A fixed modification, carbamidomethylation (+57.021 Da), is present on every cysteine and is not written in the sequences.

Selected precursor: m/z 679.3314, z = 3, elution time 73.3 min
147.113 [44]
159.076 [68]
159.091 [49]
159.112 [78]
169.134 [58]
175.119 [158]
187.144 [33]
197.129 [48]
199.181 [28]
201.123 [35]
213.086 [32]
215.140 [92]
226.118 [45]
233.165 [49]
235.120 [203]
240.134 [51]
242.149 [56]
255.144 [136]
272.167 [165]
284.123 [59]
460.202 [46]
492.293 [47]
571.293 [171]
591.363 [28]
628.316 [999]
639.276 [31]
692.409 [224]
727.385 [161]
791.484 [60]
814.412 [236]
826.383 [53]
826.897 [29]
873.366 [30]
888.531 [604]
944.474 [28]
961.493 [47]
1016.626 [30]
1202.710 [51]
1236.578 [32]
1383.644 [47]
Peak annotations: y1 175.119, y5 571.293, y6 628.316, y7 727.385, y8 814.412, y9 961.493, y12 1236.578, y13 1383.644, b2 159.076, y2-NH3 255.144, int. QP 226.118, int. PH 235.120
Rank 1: SALFPHFGSMFSVGGNQPR
How sure: high
Precursor error: -0.5 ppm
Matched intensity: 52%
Cleavages seen: 9 of 18
Observed mass: 2034.972 Da
Residues whose order the peaks leave open: S1-A2, L3-H6, G8-M10, G15-P18

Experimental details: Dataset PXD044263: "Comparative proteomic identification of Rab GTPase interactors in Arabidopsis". The sample under study is from Arabidopsis thaliana. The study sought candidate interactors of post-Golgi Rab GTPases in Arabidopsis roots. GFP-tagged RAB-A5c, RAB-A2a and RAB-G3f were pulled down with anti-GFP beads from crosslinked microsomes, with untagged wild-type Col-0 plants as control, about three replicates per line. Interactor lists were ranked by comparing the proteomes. Digested with trypsin. Analysis was carried out on Q Exactive.